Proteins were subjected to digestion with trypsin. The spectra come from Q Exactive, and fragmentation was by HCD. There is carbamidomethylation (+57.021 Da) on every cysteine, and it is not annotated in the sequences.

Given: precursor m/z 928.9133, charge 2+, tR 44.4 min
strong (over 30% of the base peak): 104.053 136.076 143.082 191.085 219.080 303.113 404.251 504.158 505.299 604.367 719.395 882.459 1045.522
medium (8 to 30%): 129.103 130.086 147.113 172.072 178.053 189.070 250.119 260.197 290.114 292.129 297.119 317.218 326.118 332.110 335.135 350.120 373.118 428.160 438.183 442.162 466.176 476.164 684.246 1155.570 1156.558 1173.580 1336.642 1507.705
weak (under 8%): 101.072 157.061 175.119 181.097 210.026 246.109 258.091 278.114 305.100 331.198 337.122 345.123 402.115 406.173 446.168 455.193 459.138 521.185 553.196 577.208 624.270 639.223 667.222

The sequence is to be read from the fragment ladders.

In neutral form, the 2+ precursor at m/z 928.9133 has a mass of 1855.812 Da.

Starting from water plus a proton (19.018), the y series reads from the C-terminus:
y1 147.113: +128.095 = K
y2 260.197: +113.084 = L/I
y3 317.218: +57.021 = G
y4 404.251: +87.033 = S
y5 505.299: +101.048 = T
y6 604.367: +99.068 = V
y7 719.395: +115.028 = a mass that would fit D
y8 882.459: +163.064 = Y
y9 1045.522: +163.063 = Y
y10 1173.580: +128.058 = Q
y11 1336.642: +163.062 = Y
y13 1507.705: +171.063 = a gap, perhaps G + N
Step from the last y ion to MH+: 349.11 = a stretch that the mass alone does not identify

b series read N-terminus first; origin at a proton (1.007):
b2 219.080: +218.073 = a gap, perhaps A + M(+15.99), or M + S
b3 350.120: +131.040 = M
b5 521.185: +171.065 = a gap, perhaps G + N
b6 684.246: +163.061 = Y

Result: {218.073}M{171.065}YQYY{115.028}VTSGLK, incomplete where a mass is shown. Leu and Ile weigh the same, so both are written L.

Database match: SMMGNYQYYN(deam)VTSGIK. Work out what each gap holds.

SM weighs 218.073, for the gap of 218.073.
GN weighs 171.064, for the gap of 171.065.
N(deam) weighs 115.027, for the gap of 115.028.
Calculated mass 1855.812 Da; observed 1855.812 Da.

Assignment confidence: 0.99
Explained peaks: imm(Q) 101.072, imm(M) 104.053, y1-H2O 129.103, y1-NH3 130.086, imm(Y) 136.076, y1 147.113, int GN 172.072, int MG 189.070, a2 191.085, b2 219.080, int TSG 246.109, int NY-CO 250.119, y2 260.197, int NY 278.114, int YQ 292.129, int MGN 303.113, y3 317.218, b3-H2O 332.110, int GNY 335.135, b3 350.120, y4 404.251, int NYQ 406.173, int YYN(deam) 442.162, int YQY 455.193, int MGNY 466.176, b5-NH3 504.158, y5 505.299, b5 521.185, y6 604.367, b6-NH3 667.222, b6 684.246, y7 719.395, y8 882.459, y9 1045.522, y10-H2O 1155.570, y10-NH3 1156.558, y10 1173.580, y11 1336.642, y13 1507.705